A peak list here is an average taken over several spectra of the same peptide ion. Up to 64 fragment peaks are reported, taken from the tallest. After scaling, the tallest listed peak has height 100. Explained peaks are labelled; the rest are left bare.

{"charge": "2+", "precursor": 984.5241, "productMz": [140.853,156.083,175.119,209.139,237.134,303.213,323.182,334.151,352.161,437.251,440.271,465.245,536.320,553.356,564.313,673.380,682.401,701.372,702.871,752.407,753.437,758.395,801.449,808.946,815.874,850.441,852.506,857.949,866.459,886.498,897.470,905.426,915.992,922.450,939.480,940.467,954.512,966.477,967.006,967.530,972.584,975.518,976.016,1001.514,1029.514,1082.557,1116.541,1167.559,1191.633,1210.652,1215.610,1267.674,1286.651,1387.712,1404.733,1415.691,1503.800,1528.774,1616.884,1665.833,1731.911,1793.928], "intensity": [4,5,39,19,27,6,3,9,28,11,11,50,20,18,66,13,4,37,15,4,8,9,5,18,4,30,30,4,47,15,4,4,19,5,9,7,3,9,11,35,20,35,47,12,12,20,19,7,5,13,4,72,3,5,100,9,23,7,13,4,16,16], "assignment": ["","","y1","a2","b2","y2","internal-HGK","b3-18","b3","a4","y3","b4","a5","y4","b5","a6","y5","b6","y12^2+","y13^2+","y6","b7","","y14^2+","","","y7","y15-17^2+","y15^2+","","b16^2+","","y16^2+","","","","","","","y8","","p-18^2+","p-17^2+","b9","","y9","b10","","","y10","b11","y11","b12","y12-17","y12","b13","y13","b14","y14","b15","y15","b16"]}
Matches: {"HVDLVHGKDDVAELHKR": 0.99}
Modified residues: none; Formula: C85H138N28O26; Cleavages seen: 16 of 16; Species: Escherichia coli; Residues the ladder does not order: none

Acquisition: Source species: Escherichia coli. Tandem mass spectra were obtained by HCD.